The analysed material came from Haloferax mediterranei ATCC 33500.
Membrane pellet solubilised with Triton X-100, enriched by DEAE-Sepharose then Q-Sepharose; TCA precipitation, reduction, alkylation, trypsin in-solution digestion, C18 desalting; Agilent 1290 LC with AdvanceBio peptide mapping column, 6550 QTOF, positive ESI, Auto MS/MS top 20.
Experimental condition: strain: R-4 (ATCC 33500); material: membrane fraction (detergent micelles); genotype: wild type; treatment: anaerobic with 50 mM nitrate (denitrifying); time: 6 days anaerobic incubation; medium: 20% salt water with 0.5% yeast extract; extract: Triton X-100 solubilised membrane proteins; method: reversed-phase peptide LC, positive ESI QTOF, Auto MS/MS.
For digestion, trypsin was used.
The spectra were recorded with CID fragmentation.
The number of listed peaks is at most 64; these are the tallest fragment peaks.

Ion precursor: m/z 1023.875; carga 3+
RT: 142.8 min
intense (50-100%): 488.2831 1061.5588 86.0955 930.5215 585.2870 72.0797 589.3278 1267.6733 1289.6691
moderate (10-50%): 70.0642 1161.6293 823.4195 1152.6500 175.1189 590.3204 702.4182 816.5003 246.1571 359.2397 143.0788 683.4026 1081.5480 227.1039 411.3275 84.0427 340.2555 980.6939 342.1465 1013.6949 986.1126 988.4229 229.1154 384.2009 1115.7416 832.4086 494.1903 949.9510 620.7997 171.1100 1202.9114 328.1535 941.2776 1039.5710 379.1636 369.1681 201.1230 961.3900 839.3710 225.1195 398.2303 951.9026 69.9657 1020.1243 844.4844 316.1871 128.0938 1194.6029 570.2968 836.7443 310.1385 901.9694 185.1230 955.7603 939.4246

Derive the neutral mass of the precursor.
M = (m/z − 1.00728) × 3 = 3068.603 Da.

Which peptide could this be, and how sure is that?
- ILLVDEPTSALDPETSVEVMDLLTEIAR, probability 99%

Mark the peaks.
175.12: y1
246.16: y2
359.24: y3
488.28: y4
589.33: y5
702.42: y6
930.52: y8
1061.56: y9
1289.67: y11
901.97: y16++
340.26: b3
683.40: b6
1039.57: b10
1152.65: b11
1267.67: b12
227.10: int EP
585.29: int PTSALD
70.06: imm P
72.08: imm V
86.10: imm L/I

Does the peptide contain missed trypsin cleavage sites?
There are none.

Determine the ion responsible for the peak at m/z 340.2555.
That's b3 at m/z 340.2555, in other words the first 3 residues (ILL), charge 1+.

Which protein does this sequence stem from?
Phosphonate ABC transporter ATP-binding protein (phnC2, I3R6I6), residues 166 to 193.